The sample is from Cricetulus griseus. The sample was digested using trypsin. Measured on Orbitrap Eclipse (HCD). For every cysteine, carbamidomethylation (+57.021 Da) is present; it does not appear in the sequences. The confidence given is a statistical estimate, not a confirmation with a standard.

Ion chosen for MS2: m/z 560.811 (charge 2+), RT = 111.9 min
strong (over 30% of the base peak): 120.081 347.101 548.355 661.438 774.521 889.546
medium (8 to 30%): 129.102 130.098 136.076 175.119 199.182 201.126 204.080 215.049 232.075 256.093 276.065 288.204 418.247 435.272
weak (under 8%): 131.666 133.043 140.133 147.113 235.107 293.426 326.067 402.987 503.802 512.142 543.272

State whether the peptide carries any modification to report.
Negative.

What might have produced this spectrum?
1. ACDLLLFLR: 99%

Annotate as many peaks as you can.
889.546 y7
661.438 y5
347.101 b3
548.355 y4
774.521 y6
120.081 immonium F
232.075 b2
435.272 y3
175.119 y1
204.080 a2
276.065 CD internal
288.204 y2
418.247 y3-NH3
133.043 immonium C(cam)

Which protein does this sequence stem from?
Integrator complex assembly factor BRAT1 (Brat1, A0A8C2MC77), residues 744 to 752.

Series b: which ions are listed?
b2 and b3.